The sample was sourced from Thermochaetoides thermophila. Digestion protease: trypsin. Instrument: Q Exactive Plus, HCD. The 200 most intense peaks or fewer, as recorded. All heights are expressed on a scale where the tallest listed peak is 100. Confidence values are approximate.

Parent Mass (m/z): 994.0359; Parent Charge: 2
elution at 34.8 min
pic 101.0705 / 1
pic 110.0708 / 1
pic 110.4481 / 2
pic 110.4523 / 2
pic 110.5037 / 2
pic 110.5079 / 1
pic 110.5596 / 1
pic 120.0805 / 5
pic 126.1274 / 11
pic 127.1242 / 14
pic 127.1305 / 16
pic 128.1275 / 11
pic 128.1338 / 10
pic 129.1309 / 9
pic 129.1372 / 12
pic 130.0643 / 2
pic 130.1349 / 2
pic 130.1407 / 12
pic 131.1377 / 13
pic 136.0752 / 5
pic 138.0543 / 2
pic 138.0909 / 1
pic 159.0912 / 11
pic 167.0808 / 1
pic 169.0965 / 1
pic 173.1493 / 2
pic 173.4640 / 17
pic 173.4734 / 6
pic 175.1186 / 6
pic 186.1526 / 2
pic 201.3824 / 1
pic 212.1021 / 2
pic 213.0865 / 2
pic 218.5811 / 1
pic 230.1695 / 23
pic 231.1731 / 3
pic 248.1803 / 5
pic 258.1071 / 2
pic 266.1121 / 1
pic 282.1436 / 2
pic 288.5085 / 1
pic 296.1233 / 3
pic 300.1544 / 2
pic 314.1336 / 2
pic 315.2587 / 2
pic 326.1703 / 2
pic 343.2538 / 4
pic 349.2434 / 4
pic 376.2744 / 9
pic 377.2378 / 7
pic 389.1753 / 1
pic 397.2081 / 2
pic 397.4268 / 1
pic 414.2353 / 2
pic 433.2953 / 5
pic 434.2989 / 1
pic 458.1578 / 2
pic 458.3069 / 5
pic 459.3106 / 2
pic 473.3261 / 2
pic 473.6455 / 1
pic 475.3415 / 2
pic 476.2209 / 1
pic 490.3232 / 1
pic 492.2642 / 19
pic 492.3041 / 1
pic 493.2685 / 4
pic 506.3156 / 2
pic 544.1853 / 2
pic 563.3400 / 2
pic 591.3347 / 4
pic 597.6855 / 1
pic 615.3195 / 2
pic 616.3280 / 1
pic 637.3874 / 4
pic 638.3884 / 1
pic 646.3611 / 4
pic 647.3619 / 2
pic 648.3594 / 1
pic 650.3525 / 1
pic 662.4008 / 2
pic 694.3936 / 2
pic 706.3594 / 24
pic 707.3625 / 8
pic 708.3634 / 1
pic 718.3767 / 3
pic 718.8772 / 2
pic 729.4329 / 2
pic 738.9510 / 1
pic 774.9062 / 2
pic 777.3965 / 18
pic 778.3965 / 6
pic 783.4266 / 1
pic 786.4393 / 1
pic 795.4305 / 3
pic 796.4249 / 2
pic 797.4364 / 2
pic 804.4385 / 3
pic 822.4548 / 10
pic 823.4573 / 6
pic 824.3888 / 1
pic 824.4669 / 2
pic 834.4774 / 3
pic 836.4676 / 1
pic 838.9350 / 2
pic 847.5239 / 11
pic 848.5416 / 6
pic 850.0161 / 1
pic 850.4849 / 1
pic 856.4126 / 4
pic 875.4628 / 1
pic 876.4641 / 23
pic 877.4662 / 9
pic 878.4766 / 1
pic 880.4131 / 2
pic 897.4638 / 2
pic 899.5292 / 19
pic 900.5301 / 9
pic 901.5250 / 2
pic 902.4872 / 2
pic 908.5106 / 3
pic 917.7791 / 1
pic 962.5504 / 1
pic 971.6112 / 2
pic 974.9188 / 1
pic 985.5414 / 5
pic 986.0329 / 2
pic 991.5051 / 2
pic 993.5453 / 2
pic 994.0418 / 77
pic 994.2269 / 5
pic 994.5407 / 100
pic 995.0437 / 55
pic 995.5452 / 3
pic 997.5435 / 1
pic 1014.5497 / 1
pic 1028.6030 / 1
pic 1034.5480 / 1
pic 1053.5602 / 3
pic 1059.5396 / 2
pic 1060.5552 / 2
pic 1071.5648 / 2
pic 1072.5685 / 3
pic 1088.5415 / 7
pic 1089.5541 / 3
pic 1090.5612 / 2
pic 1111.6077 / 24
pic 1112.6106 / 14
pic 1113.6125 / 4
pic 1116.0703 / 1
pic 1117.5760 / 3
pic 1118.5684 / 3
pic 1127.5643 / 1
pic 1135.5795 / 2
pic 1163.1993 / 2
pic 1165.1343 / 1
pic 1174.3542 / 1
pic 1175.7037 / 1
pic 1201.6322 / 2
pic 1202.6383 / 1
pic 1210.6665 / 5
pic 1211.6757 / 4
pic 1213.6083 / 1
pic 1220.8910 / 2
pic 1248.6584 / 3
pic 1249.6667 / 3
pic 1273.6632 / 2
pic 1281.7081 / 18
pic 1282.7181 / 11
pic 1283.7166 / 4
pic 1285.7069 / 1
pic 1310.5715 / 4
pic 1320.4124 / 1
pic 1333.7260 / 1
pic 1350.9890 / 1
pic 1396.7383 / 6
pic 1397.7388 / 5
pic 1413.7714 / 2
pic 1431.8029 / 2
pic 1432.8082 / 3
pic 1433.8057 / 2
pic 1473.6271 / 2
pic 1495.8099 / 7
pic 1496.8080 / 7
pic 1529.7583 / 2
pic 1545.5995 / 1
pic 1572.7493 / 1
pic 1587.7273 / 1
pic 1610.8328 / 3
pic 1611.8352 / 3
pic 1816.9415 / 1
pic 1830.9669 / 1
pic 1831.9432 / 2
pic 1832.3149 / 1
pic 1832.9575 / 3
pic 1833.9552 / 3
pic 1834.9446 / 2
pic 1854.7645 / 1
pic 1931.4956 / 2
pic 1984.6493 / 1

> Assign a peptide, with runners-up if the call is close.
[+229.1629]-FDVDAVPDLAQELGIR
Confidence: 99%

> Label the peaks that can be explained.
imm Q	101.0705
imm F	120.0805
reporter	126.1274
reporter	127.1242
reporter	127.1305
reporter	128.1275
reporter	128.1338
reporter	129.1309
reporter	129.1372
reporter	130.1349
reporter	130.1407
reporter	131.1377
y1	175.1186
int(PD)	213.0865
intact tag	230.1695
intact tag iso1	231.1731
int(QE)	258.1071
int(DLA)	300.1544
int(PDL)	326.1703
a1	349.2434
b1	377.2378
int(PDLA)	397.2081
y4	458.3069
y4 iso1	459.3106
b2	492.2642
b2 iso1	493.2685
a3	563.3400
b3	591.3347
b4	706.3594
b4 iso1	707.3625
b4 iso2	708.3634
b5	777.3965
b5 iso1	778.3965
y7	786.4393
b6	876.4641
b6 iso1	877.4662
b6 iso2	878.4766
y8	899.5292
y8 iso1	900.5301
precursor++	994.0418
precursor++ iso1	994.5407
precursor++ iso2	995.0437
precursor++ iso3	995.5452
y9	1014.5497
a8	1060.5552
b8	1088.5415
b8 iso1	1089.5541
b8 iso2	1090.5612
y10	1111.6077
y10 iso1	1112.6106
y10 iso2	1113.6125
b9	1201.6322
b9 iso1	1202.6383
y11	1210.6665
y11 iso1	1211.6757
y12	1281.7081
y12 iso1	1282.7181
y12 iso2	1283.7166
y13	1396.7383
y13 iso1	1397.7388
y14	1495.8099
y14 iso1	1496.8080
b12	1529.7583
y15	1610.8328
y15 iso1	1611.8352

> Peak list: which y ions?
y1, y4, y7, y8, y9, y10, y11, y12, y13, y14 and y15.

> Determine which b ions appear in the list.
b1, b2, b3, b4, b5, b6, b8, b9 and b12.

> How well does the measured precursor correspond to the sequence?
The calculated m/z is 994.0385, so the error is -2.6 ppm.

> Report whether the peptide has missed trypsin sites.
Count: 0.